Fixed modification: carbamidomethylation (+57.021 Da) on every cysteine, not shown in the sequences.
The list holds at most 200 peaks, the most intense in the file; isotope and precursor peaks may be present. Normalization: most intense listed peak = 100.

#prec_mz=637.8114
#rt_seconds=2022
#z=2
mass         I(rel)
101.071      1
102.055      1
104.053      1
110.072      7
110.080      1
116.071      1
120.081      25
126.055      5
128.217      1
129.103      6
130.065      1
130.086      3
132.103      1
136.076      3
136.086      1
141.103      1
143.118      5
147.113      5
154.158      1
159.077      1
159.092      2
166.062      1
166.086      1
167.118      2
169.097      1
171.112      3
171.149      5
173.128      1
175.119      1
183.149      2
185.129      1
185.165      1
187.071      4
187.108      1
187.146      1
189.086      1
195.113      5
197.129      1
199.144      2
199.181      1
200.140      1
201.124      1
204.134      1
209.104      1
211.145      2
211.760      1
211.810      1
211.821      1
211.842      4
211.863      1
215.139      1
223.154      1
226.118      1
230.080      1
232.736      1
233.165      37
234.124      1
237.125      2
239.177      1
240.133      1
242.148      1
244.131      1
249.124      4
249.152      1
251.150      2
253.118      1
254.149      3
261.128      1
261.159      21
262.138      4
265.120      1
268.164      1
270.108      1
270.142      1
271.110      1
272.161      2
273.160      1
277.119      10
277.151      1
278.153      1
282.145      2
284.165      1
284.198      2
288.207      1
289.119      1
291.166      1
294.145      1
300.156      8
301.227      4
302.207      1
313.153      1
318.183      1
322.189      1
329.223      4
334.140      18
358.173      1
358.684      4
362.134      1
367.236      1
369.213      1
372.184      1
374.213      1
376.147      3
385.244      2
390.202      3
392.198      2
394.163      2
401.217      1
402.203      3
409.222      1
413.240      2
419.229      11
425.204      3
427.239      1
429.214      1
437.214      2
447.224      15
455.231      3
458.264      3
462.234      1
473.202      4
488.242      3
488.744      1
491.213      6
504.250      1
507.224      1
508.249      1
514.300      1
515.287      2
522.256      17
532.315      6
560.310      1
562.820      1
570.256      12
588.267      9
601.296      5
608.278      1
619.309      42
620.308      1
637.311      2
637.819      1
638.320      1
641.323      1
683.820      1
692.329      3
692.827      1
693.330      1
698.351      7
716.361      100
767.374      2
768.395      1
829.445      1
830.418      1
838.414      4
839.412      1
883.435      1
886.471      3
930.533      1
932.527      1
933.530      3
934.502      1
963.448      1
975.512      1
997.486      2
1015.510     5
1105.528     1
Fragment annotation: 147.113 (y1 +K), 278.153 (y2 +M), 392.198 (y3 +N), 507.224 (y4 +D), 767.374 (y6 +FL), 838.414 (y7 +A), 488.242 (y8^2 +H), 187.071 (b2 +AD), 300.156 (b3 +L), 437.214 (b4 +H), 508.249 (b5 +A), 883.435 (b8 +FLD), 129.103 (y1-18), 130.086 (y1-17), 261.128 (y2-17), 282.145 (b3-18), 159.077 (a2), 272.161 (a3), 409.222 (a4), 637.819 (precursor^2), 104.053 (imm(M)), 110.072 (imm(H)), 120.081 (imm(F)), 488.744 (y8^2 iso1), 638.320 (precursor^2 iso1), 839.412 (y7 iso1)
Match: ADLHAFLDNMK
Probability correct: 0.90
Alternatives: nothing close
Mods: none | Chemical formula: C56H87N15O17S | Monoisotopic mass: 1273.6125 Da | Precursor error: -3.3 ppm | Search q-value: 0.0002 | Source protein: Tyrosine--tRNA ligase, cytoplasmic (TYS1, P36421) | Residues: 78-88 | Precursor neutral mass: 1273.608 Da | Residues whose order the peaks leave open: A1-D2, F6-L7

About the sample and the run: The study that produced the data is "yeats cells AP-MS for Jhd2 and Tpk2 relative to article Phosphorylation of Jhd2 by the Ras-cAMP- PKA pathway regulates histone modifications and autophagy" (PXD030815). Material from Saccharomyces cerevisiae was analysed. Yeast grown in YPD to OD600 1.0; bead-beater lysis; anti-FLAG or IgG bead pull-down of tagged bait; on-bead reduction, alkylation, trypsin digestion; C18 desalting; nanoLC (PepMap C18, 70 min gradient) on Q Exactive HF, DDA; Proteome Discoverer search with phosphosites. Recorded for this sample: material: affinity-purified protein complexes from cell lysate; medium: YPD rich medium; time: grown to OD600 1.0; extract: anti-FLAG or IgG bead affinity purification, on-bead trypsin digest. Proteolysis: trypsin. Run on Q Exactive HF, fragmented with HCD.